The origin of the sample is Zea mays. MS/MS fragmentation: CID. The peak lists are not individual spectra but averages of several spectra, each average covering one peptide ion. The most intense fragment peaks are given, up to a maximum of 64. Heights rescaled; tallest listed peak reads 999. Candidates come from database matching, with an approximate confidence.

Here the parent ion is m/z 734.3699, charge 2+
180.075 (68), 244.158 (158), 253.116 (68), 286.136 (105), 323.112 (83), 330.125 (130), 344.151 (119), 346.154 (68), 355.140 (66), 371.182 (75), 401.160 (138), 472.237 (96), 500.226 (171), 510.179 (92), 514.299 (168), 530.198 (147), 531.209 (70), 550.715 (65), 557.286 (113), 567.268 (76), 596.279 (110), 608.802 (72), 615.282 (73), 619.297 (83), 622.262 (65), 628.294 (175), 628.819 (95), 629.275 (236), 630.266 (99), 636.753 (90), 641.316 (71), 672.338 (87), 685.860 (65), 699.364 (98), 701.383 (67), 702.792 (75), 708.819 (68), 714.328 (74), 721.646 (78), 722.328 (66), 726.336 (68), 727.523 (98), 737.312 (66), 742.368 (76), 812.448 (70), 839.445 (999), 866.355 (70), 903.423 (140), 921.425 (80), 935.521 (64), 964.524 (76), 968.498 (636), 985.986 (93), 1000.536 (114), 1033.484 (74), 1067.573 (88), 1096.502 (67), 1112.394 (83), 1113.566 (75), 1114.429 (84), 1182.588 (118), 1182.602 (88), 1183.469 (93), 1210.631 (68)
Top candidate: ADVDVEPEVAAGAPK
Reliability: 99%
Chemical formula: C63H102N16O24
Monoisotopic mass: 1466.7253 Da
Backbone bonds with an ion: 9 of 14
Interpreted peaks:
* 244.158 = y2 +PK
* 514.299 = y6
* 839.445 = y9 +PEV
* 968.498 = y10 +E
* 1067.573 = y11 +V
* 1182.602 = y12 +D
* 641.316 = y13(2+) +V
* 286.136 = b3 +ADV
* 401.160 = b4 +D
* 500.226 = b5 +V
* 629.275 = b6 +E
* 726.336 = b7 +P
* 1096.502 = b11
* 472.237 = a5
* 330.125 = int DVD
* 371.182 = int EVAA